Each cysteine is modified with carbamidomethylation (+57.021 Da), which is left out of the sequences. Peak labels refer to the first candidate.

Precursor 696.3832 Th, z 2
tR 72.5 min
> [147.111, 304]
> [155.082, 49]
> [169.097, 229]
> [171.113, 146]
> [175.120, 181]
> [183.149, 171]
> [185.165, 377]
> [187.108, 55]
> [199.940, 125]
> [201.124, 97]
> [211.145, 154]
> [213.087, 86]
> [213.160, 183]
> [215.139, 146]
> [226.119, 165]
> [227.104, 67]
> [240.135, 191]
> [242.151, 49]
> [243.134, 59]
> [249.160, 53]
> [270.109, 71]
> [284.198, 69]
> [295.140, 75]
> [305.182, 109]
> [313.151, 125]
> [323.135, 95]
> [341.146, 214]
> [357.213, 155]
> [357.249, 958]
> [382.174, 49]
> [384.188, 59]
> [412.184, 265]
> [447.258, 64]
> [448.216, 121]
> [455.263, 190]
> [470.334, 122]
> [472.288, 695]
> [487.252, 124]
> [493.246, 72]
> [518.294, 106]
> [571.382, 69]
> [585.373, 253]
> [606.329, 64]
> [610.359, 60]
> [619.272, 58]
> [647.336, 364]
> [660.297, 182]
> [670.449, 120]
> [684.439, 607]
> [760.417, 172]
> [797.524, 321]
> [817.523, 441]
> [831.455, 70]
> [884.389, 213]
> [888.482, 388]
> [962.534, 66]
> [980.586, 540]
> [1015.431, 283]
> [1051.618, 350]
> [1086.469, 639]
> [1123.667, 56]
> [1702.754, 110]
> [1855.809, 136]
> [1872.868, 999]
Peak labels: y1 at 147.111, int(GPA) at 226.119, int(PAA) at 240.135, b3 at 270.109, a4 at 313.151, b4-H2O at 323.135, b4 at 341.146, y3 at 357.249, int(AYF) at 382.174, a5 at 384.188, b5 at 412.184, y4 at 470.334, y5 at 571.382, y11++ at 610.359, y6 at 670.449, y7 at 817.523, y8 at 980.586, y9 at 1051.618
Candidate sequences:
1. DGPAAYFVTIPIK (almost certain, 99%)
Mods: none
Calculated monoisotopic mass: 1390.7497 Da
Precursor mass error: +1.6 ppm
Matched intensity: 32%
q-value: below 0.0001
Protein match: Pyrrolidone-carboxylate peptidase (pcp, A0A0B7GRI8)
Protein positions: 105-117
Order taken from the database: D1-G2, P11-I12
Likely co-fragmented peptide: GIFAHNDEMALGAIEAAASAK, 3+, precursor 696.35. Ions: b2 at 171.113, y3 at 305.182, y5 at 447.258, y6 at 518.294, y7 at 647.336, y8 at 760.417, y9 at 831.455, b8 at 884.389, y10 at 888.482, b9 at 1015.431, b10 at 1086.469

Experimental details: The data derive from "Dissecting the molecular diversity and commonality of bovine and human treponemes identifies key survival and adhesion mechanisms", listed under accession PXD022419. Recorded for this sample: organism: Treponema phagedenis; material: cell pellet. The digestion used trypsin. Note that the instrument was Q Exactive.